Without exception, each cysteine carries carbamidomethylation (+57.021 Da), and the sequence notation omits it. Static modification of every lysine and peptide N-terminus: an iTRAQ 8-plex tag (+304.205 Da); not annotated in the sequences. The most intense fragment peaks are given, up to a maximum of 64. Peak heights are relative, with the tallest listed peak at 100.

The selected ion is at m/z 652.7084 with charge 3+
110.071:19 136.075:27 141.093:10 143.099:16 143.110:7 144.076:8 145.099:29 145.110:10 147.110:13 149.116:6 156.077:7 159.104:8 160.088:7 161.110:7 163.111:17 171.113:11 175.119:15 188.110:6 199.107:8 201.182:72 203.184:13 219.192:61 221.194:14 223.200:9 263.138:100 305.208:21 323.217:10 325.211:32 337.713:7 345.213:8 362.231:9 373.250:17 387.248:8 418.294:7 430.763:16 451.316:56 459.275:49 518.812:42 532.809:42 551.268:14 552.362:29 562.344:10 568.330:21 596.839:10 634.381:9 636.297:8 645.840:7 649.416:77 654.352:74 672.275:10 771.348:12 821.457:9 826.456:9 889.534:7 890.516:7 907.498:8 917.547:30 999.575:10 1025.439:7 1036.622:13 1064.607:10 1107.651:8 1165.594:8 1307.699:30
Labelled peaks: 451.316 = y1 +K | 552.362 = y2 +T | 649.416 = y3 +P | 325.211 = y3++ | 821.457 = y5 +GD | 337.713 = b3++ +RVN | 387.248 = b4++ +V | 430.763 = b5++ +S | 917.547 = b6 +G | 459.275 = b6++ | 1064.607 = b7 +F | 532.809 = b7++ | 568.330 = b8++ +A | 596.839 = b9++ +G | 1307.699 = b10 +D | 654.352 = b10++ | 645.840 = b10-NH3++ | 1036.622 = a7 | 171.113 = int. PT-CO | 199.107 = int. PT
First choice: RVNVSGFAGDPTK
Est. probability: 99%
Modifications: only the fixed ones | Elemental formula: C72[13C]14H142N24[15N]2O25 | Calculated monoisotopic mass: 1955.1050 Da | Mass error: -0.8 ppm | Share of listed intensity explained: 43% | Bonds covered: 10 of 12 | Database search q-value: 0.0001 | Protein: Putative filamin-A isoform X3 (C7M84_021887, A0A423U897) | Taxon: Penaeus vannamei | Cleavage: one end was not made by the enzyme

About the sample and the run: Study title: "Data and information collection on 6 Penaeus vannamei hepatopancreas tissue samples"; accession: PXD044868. organism=Penaeus vannamei. Experimental condition: material: hepatopancreas; treatment: white spot syndrome virus infection; time: 12 h post infection. Proteins were proteolysed with trypsin. Instrument used: Q Exactive HF.